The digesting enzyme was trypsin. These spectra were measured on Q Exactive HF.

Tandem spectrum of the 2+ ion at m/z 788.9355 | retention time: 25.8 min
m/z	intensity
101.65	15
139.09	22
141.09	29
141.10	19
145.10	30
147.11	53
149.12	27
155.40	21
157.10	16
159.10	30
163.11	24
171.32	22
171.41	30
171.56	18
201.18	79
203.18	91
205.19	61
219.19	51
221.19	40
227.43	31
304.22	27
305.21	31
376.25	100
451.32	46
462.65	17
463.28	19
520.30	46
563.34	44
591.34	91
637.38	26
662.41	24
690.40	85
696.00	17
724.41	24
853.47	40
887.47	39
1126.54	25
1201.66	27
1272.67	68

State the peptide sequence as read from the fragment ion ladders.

With m/z 788.9355 and charge 2+, the precursor has a neutral mass of 1575.856 Da.

Reading from the C-terminal end, the y series starts at water plus a proton (19.018):
y1 451.32: +432.30 = K(+304.21)
y? 637.38: +186.06 = possibly W, or A + D, or E + G
y? 724.41: +87.03 = S
y? 887.47: +163.06 = Y
Between the last y ion and the whole peptide (MH+): 689.39 = residues not identified by this step

Reading the b ions from the N-terminus, with a proton (1.007) as the start:
b1 376.25: +375.24 = A with the terminal +304.21
b2 463.28: +87.03 = S
b3 520.30: +57.02 = G
b4 591.34: +71.04 = A
b5 690.40: +99.06 = V
b6 853.47: +163.07 = Y

These singly charged ions give only part of the sequence: [iTRAQ8plex]-ASGAVYS[gap 186.06]K[iTRAQ8plex].

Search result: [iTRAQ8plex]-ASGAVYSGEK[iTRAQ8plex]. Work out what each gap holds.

GE weighs 186.064, for the gap of 186.06.
Calculated mass 1575.872 Da; observed 1575.856 Da.

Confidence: secure, 99%
Annotation: 451.32 -> y1; 637.38 -> y3; 724.41 -> y4; 887.47 -> y5; 1201.66 -> y9; 376.25 -> b1; 463.28 -> b2; 520.30 -> b3; 591.34 -> b4; 690.40 -> b5; 853.47 -> b6; 1126.54 -> b9; 563.34 -> y2-NH3; 662.41 -> a5